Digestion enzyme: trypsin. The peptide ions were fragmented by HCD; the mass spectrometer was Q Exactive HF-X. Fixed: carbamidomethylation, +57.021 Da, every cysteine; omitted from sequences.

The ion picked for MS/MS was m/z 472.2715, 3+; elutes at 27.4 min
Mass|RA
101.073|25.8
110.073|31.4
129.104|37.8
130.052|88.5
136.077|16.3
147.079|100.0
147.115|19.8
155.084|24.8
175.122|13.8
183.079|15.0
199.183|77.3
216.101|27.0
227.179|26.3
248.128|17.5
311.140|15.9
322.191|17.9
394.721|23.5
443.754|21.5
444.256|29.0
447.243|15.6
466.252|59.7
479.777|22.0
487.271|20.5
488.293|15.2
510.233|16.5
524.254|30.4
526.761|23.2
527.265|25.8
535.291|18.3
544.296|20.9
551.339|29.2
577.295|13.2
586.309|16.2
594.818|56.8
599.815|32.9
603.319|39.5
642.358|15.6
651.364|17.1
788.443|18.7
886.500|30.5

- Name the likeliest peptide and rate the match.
  - ILTNSPTHPHGIK	99%

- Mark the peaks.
  110.07 (immonium H); 129.10 (y1-H2O); 147.12 (y1); 199.18 (a2); 227.18 (b2); 443.75 (y8^2); 487.27 (y9^2); 535.29 (y10-H2O^2); 544.30 (y10^2); 551.34 (y5); 586.31 (y11-NH3^2); 594.82 (y11^2); 642.36 (y12-H2O^2); 651.36 (y12^2); 886.50 (y8)

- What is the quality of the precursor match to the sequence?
  Error in ppm: +14.0 (calculated m/z 472.2649).

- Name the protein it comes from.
  YwbE family protein (CKN69_01170, A0A4R9CMN8, Carnobacterium divergens), residues 36 to 48.

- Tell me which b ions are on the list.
  b2.